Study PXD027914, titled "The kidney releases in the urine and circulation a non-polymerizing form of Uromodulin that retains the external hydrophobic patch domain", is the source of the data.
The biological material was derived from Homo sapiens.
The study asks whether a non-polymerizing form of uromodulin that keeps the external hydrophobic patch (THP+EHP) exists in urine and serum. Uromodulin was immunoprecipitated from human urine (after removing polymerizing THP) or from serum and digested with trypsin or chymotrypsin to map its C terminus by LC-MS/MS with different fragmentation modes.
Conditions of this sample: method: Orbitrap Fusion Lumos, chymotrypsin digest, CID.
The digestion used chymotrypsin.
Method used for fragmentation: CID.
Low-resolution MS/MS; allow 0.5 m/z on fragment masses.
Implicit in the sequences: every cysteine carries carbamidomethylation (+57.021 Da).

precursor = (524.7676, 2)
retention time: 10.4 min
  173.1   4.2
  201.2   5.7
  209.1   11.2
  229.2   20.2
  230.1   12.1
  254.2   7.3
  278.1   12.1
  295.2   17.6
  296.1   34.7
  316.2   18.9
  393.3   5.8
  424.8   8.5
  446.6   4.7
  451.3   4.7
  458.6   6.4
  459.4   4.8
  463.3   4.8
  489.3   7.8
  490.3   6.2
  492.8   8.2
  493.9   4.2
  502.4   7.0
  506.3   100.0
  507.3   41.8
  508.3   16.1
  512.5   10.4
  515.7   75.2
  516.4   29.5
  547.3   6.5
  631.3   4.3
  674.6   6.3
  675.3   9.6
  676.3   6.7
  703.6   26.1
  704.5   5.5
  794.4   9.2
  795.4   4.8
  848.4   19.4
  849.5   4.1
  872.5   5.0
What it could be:
  TVTAEGKGQGT (moderate)
  TVTVTGTQGAN (very low)
Ion assignments, taking the likeliest candidate:
a(2)	173.1
b(2)	201.2
y(9)^2	424.8
b(5)	502.4
precursor-H2O^2	515.7
y(6)	547.3
y(9)	848.4
y(9) iso1	849.5
b(9)	872.5